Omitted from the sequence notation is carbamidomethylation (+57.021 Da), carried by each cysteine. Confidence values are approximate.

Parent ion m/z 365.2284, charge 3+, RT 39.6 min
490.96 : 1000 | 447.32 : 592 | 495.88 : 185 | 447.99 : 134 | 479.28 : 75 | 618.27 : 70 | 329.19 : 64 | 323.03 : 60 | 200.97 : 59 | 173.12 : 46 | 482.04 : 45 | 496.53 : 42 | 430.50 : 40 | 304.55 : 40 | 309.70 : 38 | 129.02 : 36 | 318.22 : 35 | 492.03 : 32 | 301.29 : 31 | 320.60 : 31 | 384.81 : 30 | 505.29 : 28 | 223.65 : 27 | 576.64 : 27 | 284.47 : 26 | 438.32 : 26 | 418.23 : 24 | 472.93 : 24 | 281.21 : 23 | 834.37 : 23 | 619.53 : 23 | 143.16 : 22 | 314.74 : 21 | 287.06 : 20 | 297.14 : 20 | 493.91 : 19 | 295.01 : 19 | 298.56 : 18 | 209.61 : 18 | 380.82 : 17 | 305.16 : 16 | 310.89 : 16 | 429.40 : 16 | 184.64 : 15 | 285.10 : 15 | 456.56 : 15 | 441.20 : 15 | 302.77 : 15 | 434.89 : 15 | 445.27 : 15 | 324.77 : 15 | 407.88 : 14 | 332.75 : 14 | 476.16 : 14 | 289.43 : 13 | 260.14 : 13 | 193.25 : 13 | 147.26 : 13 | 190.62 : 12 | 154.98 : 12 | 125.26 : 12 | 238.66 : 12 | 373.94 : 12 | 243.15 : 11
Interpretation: LSFKLSSALK 0.99
Modifications: none
Theoretical neutral mass: 1092.6543 Da
Mass error: +8.3 ppm
Backbone bonds with an ion: 6 of 9
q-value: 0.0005
Observed mass: 1092.663 Da
Stretches of unproven order: F3-K4, S7-A8, L9-K10
Peak identities: 129.02 y1-18 | 173.12 a2 | 200.97 b2 | 309.70 y6^2+ | 418.23 y4 | 447.32 y8^2+ | 490.96 y9^2+ | 505.29 y5 | 618.27 y6 | 834.37 b8

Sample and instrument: The sample material stems from Mus musculus. The sample: material: heart ventricle lysate. Proteins were proteolysed with trypsin. Acquisition: CID on LTQ Orbitrap Discovery. MS2 resolution: low (0.5 m/z tolerance).